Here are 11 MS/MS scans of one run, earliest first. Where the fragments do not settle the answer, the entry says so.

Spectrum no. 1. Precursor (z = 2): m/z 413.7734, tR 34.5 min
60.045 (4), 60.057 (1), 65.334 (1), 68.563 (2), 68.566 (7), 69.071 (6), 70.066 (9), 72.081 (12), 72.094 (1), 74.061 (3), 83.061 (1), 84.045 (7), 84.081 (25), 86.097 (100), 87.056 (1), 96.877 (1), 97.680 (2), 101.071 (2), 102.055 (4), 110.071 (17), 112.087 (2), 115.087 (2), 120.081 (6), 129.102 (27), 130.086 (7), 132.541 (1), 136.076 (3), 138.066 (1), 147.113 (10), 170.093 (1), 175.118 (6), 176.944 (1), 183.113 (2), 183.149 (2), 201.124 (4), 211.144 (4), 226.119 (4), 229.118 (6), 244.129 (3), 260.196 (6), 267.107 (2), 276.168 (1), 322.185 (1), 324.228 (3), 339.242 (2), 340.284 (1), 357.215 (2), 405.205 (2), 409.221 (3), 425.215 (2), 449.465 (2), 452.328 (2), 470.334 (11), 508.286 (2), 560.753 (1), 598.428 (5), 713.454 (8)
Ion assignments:
L/I immonium 86.097
y1-H2O 129.102
K-NH3 immonium 84.081
y4 470.334
y1 147.113
P immonium 70.066
y6 713.454
y1-NH3 130.086
b2 229.118
y2 260.196
y5 598.428
int. PI 211.144
a2 201.124
int. DK 244.129
int. PIL 324.228
int. PI-CO 183.149
b3 357.215
Potential peptides: {"IDKPILK": "favoured"}

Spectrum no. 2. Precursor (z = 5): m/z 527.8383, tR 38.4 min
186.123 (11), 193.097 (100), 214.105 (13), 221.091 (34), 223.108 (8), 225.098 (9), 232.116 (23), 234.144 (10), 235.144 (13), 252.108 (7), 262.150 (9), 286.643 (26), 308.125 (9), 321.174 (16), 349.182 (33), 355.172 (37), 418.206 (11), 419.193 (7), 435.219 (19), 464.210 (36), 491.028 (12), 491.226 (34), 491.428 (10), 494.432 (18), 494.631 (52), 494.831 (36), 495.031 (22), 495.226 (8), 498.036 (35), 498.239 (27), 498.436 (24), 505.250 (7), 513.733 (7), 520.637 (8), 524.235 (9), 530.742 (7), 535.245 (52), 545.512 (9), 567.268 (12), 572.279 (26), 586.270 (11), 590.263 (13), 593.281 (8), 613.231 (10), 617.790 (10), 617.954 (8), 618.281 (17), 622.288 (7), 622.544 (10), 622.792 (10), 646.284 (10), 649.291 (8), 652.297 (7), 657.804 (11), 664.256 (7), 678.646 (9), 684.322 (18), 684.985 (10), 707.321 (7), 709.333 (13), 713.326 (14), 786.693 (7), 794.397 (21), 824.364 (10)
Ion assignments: nothing assigned
Potential peptides: unknown

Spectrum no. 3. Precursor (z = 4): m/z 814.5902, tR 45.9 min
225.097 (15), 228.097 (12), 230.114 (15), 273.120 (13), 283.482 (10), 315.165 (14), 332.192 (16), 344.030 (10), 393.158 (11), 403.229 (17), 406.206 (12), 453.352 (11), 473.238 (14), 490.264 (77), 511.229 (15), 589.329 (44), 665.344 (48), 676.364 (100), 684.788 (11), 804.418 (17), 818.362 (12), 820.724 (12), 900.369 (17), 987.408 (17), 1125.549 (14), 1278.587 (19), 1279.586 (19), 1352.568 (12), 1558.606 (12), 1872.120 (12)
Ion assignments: nothing assigned
Potential peptides: none found

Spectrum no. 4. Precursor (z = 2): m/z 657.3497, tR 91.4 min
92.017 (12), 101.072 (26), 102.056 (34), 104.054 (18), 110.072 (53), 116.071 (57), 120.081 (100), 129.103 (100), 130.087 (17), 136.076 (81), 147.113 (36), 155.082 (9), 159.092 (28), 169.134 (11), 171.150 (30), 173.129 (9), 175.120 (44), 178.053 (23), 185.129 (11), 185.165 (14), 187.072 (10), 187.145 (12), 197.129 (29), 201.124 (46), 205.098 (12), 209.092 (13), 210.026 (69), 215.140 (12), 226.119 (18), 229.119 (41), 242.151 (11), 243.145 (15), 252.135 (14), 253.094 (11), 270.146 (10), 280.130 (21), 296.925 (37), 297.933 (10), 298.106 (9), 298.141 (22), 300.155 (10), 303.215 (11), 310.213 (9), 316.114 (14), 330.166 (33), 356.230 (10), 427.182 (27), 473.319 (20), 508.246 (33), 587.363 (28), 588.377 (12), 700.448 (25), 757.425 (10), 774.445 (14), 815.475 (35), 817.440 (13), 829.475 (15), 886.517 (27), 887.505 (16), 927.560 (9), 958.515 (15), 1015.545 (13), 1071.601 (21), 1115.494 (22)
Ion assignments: nothing assigned
Potential peptides: unknown

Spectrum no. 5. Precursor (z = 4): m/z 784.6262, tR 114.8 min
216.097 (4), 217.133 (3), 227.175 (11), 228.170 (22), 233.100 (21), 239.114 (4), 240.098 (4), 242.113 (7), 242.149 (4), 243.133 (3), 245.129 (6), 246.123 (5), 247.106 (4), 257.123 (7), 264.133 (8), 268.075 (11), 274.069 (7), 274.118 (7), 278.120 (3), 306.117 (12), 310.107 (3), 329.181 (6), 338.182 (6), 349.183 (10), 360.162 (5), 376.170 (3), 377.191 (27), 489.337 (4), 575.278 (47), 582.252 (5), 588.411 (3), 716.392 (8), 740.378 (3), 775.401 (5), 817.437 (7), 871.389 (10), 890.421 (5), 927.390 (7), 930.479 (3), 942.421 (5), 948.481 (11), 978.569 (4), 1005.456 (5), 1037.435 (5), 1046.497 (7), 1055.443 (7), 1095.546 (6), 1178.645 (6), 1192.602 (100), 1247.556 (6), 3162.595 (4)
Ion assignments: nothing assigned
Potential peptides: not identified

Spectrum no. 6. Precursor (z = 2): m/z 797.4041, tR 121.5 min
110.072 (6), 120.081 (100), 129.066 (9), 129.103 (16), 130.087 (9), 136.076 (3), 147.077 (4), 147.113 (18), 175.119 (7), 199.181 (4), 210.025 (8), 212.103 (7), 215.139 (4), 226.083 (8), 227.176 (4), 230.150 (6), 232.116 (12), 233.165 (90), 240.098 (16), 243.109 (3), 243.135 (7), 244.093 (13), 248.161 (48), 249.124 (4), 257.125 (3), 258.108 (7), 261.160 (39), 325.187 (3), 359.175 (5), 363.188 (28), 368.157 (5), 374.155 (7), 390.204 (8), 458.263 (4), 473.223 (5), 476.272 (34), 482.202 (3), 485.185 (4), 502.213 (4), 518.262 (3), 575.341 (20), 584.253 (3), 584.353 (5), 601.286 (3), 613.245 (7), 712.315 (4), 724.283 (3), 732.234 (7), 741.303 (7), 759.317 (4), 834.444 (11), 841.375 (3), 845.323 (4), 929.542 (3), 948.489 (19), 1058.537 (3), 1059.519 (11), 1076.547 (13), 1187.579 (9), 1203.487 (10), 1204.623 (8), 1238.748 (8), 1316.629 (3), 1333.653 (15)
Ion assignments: nothing assigned
Potential peptides: not identified

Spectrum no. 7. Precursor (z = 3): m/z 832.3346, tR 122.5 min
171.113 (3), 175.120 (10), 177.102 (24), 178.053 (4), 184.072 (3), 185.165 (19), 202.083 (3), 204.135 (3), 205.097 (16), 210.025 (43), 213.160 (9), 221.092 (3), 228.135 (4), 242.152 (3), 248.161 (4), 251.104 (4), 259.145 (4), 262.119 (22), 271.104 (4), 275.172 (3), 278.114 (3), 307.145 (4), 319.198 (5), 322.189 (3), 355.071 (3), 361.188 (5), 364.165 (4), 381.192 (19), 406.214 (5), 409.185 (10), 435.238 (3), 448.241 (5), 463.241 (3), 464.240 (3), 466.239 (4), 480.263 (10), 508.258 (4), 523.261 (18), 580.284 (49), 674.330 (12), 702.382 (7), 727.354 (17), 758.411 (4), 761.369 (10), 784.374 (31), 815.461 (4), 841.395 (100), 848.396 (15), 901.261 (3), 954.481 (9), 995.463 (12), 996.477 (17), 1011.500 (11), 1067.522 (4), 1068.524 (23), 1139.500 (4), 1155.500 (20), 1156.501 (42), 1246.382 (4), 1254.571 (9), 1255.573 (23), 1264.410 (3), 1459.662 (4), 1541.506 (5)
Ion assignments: nothing assigned
Potential peptides: no confident match
A peptide near this m/z would explain some peaks: GFGFVC(cam)FSSPEEATK [z=2] - b2 205.097, y2 248.161, b3 262.119, y3 319.198, b4 409.185, y4 448.241, b5 508.258, y7 761.369, y8 848.396, y9 995.463, y10 1155.500, y11 1254.571

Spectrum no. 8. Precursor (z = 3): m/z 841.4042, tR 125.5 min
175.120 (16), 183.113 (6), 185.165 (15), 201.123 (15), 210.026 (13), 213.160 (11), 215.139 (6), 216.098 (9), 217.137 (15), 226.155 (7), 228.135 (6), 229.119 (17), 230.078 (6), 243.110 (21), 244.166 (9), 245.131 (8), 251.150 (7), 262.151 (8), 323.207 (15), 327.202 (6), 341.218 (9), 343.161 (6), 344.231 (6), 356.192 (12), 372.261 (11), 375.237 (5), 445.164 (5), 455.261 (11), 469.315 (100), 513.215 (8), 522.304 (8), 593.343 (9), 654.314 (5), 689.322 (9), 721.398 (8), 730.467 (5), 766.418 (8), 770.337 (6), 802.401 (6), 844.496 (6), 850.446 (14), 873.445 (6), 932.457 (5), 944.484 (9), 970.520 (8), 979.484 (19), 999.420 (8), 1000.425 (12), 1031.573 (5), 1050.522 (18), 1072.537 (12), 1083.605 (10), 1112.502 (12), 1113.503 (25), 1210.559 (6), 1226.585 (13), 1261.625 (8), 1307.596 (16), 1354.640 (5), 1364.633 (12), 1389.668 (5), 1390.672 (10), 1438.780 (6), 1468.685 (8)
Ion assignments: nothing assigned
Potential peptides: unknown

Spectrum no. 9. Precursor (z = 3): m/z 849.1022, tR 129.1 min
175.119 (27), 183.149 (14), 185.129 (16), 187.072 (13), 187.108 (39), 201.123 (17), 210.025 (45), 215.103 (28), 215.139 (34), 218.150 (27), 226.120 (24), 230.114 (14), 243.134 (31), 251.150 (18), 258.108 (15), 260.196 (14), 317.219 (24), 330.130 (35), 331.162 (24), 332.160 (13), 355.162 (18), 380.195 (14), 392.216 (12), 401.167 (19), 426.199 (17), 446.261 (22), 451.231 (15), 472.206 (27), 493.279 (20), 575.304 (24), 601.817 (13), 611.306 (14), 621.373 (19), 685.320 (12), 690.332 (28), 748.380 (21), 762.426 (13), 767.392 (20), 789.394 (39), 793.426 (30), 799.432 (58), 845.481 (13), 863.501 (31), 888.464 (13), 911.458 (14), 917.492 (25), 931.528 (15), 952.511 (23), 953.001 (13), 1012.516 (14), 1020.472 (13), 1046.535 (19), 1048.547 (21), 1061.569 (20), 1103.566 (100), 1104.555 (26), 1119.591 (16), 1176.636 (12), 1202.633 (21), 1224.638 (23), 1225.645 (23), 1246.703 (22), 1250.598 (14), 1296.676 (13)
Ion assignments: nothing assigned
Potential peptides: not identified

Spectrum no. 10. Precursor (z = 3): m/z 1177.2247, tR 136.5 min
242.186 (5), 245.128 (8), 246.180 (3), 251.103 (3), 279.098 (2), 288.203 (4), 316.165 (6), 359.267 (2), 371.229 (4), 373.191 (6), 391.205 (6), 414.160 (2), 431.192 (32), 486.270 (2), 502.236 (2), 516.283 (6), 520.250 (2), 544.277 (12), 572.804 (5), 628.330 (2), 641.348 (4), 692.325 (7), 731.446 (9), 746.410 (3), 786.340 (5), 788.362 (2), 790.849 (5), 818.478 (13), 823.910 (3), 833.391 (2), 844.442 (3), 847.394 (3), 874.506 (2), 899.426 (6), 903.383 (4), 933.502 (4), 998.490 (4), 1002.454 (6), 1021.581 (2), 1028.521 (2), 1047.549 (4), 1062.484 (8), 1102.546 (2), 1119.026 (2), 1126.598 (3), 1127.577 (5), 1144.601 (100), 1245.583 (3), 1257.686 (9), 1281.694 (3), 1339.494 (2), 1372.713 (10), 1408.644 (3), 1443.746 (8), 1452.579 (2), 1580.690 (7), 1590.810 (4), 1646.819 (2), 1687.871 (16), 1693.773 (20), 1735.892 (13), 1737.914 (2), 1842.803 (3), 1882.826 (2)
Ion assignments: nothing assigned
Potential peptides: unknown

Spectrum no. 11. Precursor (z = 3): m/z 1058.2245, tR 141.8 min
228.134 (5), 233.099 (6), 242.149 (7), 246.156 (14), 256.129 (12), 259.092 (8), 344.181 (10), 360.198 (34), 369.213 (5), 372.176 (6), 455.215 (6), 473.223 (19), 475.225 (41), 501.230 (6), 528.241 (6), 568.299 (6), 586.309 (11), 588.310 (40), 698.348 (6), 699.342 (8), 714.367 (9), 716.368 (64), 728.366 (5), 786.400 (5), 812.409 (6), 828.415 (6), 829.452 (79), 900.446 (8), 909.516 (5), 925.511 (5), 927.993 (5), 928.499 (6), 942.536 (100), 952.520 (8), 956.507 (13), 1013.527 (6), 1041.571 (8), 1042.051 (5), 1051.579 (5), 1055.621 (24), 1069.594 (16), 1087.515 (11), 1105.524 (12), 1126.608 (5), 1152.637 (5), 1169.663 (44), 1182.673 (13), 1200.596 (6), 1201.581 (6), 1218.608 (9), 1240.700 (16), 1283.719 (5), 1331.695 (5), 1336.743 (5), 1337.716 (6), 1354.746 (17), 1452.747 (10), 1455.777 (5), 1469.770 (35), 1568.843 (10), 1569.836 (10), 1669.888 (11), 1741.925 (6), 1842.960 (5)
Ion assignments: nothing assigned
Potential peptides: none found

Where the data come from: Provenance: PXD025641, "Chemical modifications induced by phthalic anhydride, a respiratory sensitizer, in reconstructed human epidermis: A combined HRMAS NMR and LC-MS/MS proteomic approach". The sample material stems from Homo sapiens. Recorded for this sample: material: reconstructed human epidermis; treatment: phthalic anhydride (13C). Enzymatic digestion was performed using trypsin. Data acquired on Q Exactive HF.